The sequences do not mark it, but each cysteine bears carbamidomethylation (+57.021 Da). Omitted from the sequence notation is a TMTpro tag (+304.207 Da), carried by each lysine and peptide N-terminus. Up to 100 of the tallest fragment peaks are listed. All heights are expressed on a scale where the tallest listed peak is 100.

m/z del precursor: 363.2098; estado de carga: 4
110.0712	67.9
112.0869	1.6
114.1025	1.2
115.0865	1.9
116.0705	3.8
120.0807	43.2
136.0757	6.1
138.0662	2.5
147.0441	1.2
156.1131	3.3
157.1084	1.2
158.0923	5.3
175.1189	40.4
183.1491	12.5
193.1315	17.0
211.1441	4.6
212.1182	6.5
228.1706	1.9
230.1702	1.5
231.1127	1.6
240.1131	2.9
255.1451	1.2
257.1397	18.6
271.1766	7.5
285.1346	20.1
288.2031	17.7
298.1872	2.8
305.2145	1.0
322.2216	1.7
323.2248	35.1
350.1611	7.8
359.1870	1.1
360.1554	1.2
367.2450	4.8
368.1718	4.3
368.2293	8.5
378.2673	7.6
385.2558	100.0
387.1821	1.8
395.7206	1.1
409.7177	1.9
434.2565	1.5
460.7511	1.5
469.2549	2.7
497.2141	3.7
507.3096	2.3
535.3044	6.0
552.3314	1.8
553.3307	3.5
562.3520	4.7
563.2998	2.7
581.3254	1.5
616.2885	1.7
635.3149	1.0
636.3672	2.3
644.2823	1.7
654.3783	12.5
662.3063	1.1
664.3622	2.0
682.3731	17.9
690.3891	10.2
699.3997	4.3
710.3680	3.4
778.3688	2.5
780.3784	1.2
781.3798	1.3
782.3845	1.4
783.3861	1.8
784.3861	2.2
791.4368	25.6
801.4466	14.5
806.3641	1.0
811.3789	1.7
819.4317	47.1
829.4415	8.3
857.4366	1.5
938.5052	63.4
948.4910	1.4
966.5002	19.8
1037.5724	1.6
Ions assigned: 175.1189 is y(1) +R | 288.2031 is y(2) +L | 385.2558 is y(3) +P | 193.1315 is y(3) 2+ | 690.3891 is b(3) +HFT | 819.4317 is b(4) +E | 966.5002 is b(5) +F | 157.1084 is y(1)-H2O | 158.0923 is y(1)-NH3 | 271.1766 is y(2)-NH3 | 367.2450 is y(3)-H2O | 368.2293 is y(3)-NH3 | 948.4910 is b(5)-H2O | 791.4368 is a(4) | 938.5052 is a(5) | 183.1491 is internal PL-CO | 211.1441 is internal PL | 110.0712 is Imm-H | 112.0869 is Imm-R-NH3 | 120.0807 is Imm-F | 305.2145 is tag ion
Top candidate: HFTEFVPLR
Confidence: 99%
Also possible: none
Monoisotopic mass: 1448.8101 Da | Matched intensity: 66% | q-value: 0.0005 | Protein: V-type proton ATPase catalytic subunit A (Atp6v1a, A0A1W2Q641) | Residues: 514-522 | Taxon: Rattus norvegicus | Neutral mass: 1448.810 Da

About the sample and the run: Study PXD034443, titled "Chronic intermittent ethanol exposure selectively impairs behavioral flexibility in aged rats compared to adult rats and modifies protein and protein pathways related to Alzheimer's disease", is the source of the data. The sample comes from Rattus norvegicus. Protein digestion was performed with trypsin. Spectra were acquired on Q Exactive HF.